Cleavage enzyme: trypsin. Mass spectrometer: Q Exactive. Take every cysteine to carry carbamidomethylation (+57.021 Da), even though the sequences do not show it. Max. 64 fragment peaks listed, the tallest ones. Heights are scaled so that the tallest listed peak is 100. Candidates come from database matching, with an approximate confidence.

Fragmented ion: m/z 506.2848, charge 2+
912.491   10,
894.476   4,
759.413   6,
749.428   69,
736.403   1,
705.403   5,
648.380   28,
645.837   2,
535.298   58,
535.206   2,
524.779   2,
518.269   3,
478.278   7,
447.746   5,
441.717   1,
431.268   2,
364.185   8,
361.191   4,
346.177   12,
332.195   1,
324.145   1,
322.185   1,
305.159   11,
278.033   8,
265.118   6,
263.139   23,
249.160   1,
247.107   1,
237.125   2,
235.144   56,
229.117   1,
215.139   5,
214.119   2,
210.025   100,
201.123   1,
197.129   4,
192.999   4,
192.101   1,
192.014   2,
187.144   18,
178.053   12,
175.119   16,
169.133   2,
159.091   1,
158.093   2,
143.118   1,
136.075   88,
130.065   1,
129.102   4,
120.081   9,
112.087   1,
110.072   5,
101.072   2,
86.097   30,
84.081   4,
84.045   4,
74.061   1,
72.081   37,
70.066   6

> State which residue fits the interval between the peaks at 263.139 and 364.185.
Peak-to-peak difference 101.046; matches threonine (T), residue mass 101.048.

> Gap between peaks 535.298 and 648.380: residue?
The difference is 113.082, which corresponds to leucine or isoleucine (L/I), residue mass 113.084.

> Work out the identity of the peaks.
175.119 → y1 +R
322.185 → y2 +F
478.278 → y4 +GV
535.298 → y5 +G
648.380 → y6 +I
749.428 → y7 +T
912.491 → y8 +Y
263.139 → b2 +VY
364.185 → b3 +T
158.093 → y1-17
305.159 → y2-17
518.269 → y5-17
894.476 → y8-18
447.746 → y8-18^2
346.177 → b3-18
235.144 → a2
187.144 → int. TI-28
197.129 → int. TI-18
214.119 → int. GGV
215.139 → int. TI
237.125 → int. YT-28
247.107 → int. YT-18
265.118 → int. YT
72.081 → immonium V
74.061 → immonium T
86.097 → immonium L/I
112.087 → immonium R-17
120.081 → immonium F
136.075 → immonium Y

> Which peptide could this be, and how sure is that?
* VYTIGGVFR	very strong

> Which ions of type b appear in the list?
b2 and b3.

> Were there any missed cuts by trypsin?
Zero missed sites.

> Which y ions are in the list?
y1, y2, y4, y5, y6, y7 and y8.

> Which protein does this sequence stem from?
Aspartate--tRNA ligase, cytoplasmic (DPMN_074193, A0A9D3YEV3), residues 290 to 298.